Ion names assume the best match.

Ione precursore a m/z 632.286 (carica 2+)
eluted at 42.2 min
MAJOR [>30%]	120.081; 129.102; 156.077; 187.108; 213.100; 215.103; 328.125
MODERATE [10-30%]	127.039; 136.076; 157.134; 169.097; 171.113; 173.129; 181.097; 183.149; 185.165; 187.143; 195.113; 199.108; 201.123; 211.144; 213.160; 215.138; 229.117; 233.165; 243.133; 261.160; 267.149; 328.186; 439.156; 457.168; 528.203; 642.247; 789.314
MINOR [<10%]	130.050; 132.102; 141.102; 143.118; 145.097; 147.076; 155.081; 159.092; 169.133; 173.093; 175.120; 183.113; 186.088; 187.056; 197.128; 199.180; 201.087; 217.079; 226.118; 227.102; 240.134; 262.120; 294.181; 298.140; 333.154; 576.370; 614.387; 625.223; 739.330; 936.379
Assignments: 156.077 y1 +H, 213.100 y2 +G, 328.125 y3 +D, 457.168 y4 +E, 528.203 y5 +A, 642.247 y6 +N, 789.314 y7 +F, 936.379 y8 +F, 215.103 b2 +DV, 328.186 b3 +I, 439.156 y4-H2O, 625.223 y6-NH3, 187.108 a2, 173.093 internal-AE-CO, 185.165 internal-VI-CO, 186.088 internal-NA, 201.087 internal-AE, 213.160 internal-VI, 233.165 internal-IF-CO, 261.160 internal-IF, 262.120 internal-FN, 333.154 internal-FNA, 120.081 immonium F
Candidate sequences:
* DVIFFNAEDGH (0.99)
Mods: none; Formula: C57H78N14O19; Calculated monoisotopic mass: 1262.5568 Da; Backbone bonds with an ion: 9 of 10; Termini: one end was not made by the enzyme

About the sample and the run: Recorded for this sample: organism: Alternaria alternata; material: resting conidia. The protease here was trypsin. Instrument | Q Exactive.